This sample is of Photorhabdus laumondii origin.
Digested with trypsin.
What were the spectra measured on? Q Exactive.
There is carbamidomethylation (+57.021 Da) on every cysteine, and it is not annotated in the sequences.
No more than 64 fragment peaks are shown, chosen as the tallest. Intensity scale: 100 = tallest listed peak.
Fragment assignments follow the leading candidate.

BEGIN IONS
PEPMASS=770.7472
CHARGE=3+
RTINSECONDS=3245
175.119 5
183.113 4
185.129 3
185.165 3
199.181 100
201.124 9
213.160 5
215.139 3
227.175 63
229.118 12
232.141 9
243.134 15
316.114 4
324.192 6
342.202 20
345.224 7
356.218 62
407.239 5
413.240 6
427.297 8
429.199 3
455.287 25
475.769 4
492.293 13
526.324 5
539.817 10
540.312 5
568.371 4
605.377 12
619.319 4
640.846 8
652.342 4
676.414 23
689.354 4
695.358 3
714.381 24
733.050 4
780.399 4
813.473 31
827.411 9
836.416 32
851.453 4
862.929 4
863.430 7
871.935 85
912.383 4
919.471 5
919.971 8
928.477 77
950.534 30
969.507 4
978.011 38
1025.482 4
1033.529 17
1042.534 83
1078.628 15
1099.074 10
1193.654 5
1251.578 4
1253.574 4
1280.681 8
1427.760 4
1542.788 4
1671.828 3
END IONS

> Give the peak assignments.
ion	m/z
y1	175.119
y2	232.141
y3	345.224
y4	492.293
y5	605.377
y6	676.414
y7	813.473
y7++	407.239
y8	950.534
y8++	475.769
y9	1078.628
y9++	539.817
y10	1193.654
y11	1280.681
y11++	640.846
y12	1427.760
y12++	714.381
y13	1542.788
y14	1671.828
y14++	836.416
y15++	871.935
y16++	928.477
y17++	978.011
y17+++	652.342
y18++	1042.534
y18+++	695.358
y19++	1099.074
y19+++	733.050
b2	227.175
b3	356.218
b4	455.287
b5	568.371
y14-H2O++	827.411
y15-H2O++	862.929
y15-NH3++	863.430
y16-H2O++	919.471
y16-NH3++	919.971
y18-H2O++	1033.529
a2	199.181
a4	427.297
int. LA	185.129
int. VL-CO	185.165
int. EV-CO	201.124
int. VL	213.160
int. IE-CO	215.139
int. EV	229.118
int. IE	243.134
int. AED	316.114
int. IEV-H2O	324.192
int. IEV	342.202
int. EVLA	413.240
int. LAED	429.199
y9++ isotope	540.312

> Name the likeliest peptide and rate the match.
IIEVLAEDFSDKHHALFLGR
How sure: high, 99%